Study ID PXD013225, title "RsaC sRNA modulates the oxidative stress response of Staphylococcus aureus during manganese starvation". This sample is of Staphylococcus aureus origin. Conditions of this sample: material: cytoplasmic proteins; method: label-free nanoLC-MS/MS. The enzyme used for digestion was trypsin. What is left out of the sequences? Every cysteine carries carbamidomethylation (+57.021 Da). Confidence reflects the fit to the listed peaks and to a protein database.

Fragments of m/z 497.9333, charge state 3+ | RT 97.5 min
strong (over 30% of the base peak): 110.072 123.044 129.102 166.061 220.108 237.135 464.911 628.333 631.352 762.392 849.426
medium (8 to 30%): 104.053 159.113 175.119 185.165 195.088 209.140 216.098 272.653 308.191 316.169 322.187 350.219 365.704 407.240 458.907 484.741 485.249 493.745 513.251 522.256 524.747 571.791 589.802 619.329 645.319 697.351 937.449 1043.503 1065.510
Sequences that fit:
  VHLVGHSMGGQTIR (high, 99%)
Elemental formula: C63H106N22O18S
Precursor error: +0.3 ppm
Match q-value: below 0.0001
Neutral mass: 1490.778 Da
Fragment matches: 104.053 (M immonium), 110.072 (H immonium), 175.119 (y1), 195.088 (int. GH), 209.140 (a2), 237.135 (b2), 322.187 (b6++), 350.219 (b3), 365.704 (b7++), 407.240 (int. HLVG), 464.911 (y13+++), 484.741 (y9-H2O++), 493.745 (y9++), 513.251 (y10-H2O++), 522.256 (y10++), 571.791 (y11++), 619.329 (y12-H2O++), 628.333 (y12++), 631.352 (y6), 762.392 (y7), 849.426 (y8), 1043.503 (y10)